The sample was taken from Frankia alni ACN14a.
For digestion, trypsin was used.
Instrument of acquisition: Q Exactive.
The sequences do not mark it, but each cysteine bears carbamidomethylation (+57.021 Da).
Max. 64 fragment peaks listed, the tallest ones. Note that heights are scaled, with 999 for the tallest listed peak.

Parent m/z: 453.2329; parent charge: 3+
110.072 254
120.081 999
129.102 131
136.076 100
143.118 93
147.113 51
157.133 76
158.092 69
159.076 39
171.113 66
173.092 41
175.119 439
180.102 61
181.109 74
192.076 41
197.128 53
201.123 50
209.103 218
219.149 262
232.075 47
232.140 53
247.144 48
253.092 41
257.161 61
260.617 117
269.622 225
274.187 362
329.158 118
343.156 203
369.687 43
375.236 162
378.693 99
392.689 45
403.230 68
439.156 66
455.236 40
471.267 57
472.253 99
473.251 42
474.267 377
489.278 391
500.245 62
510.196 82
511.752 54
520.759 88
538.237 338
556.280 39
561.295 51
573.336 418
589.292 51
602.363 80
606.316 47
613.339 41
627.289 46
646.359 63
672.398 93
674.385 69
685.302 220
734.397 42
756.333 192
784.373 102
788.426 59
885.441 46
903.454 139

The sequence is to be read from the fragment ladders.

Converting the precursor at m/z 453.2329 (3+) to neutral mass gives 1356.677 Da.

With water plus a proton (19.018) as the starting point, the y ladder from the C-terminus reads:
y1 175.119: +156.101 = R
y2 274.187: +99.068 = V
y3 375.236: +101.049 = T
y4 489.278: +114.042 = N
y5 602.363: +113.085 = L/I
y ion 788.426: +186.063 = perhaps W, or A + D, or E + G (order unknown)
y ion 903.454: +115.028 = maybe D
How far from the last y ion to MH+? 454.23 = an unresolved gap

b series, N-terminal end first, starting from the mass of a proton (1.007):
b2 247.144: +246.137 = perhaps F + V (order unknown)
b4 455.236: +208.092 = perhaps A + H (order unknown)
b6 627.289: +172.053 = perhaps D + G (order unknown)
b7 756.333: +129.044 = E

The complement of y 788.426 lies 57.02 from b 627.289: G

Sequence with mass gaps: [246.137][208.092][115.028]GELNTVR. L stands for leucine or isoleucine, which have the same mass.

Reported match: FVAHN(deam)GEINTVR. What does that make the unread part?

- FV: calculated 246.137, observed 246.137
- AH: calculated 208.096, observed 208.092
- N(deam): calculated 115.027, observed 115.028
Its calculated mass is 1356.679 Da, and the precursor gives 1356.677.

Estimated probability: 99%
Peak annotations: 110.072 imm H; 120.081 imm F; 143.118 internal-VA-CO; 158.092 y1-NH3; 171.113 internal-VA; 175.119 y1; 181.109 internal-AH-CO; 201.123 internal-TV; 209.103 internal-AH; 219.149 a2; 247.144 b2; 253.092 internal-HN(deam); 257.161 y2-NH3; 274.187 y2; 375.236 y3; 439.156 internal-HN(deam)GE; 455.236 b4; 471.267 y4-H2O; 472.253 y4-NH3; 489.278 y4; 511.752 y9-H2O++; 520.759 y9++; 556.280 y10++; 602.363 y5; 627.289 b6; 756.333 b7; 788.426 y7; 885.441 y8-H2O; 903.454 y8